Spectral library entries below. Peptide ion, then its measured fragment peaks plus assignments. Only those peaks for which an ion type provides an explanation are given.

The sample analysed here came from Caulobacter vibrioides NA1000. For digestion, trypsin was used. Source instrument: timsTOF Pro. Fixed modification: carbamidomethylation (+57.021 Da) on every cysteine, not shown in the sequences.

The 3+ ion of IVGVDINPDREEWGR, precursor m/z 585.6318
270.18|1 = b3
522.74|1 = y8^2
579.77|2 = y9^2
676.31|1 = y5
693.82|10 = y11^2
743.36|1 = y12^2
832.41|2 = y6
1271.61|18 = y10
1524.72|2 = y13-H2O
1542.73|100 = y13
1641.80|29 = y14
Confidence: 99%

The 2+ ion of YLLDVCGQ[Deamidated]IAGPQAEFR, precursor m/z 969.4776
277.15|15 = b2
505.27|43 = b4
576.34|35 = a5
604.34|33 = b5
747.39|11 = y6
764.36|23 = b6
774.85|15 = y14^2
787.37|9 = y7-NH3
804.40|100 = y7
875.44|68 = y8
971.48|33 = y9-NH3
988.51|27 = y9
1334.61|11 = y12
Confidence: 95%

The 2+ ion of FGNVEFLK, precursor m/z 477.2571
242.18|4 = y2-H2O
260.20|13 = y2
277.12|4 = int EF
319.14|12 = b3
343.16|13 = int NVE
376.18|14 = int VEF
400.19|4 = b4-H2O
407.26|21 = y3
418.21|5 = b4
490.23|9 = int NVEF
518.29|9 = y4-H2O
519.26|8 = a5
529.24|4 = b5-H2O
530.22|12 = b5-NH3
536.31|36 = y4
547.25|19 = b5
635.37|28 = y5
749.42|34 = y6
789.41|13 = y7-NH3
806.44|100 = y7
Confidence: 99%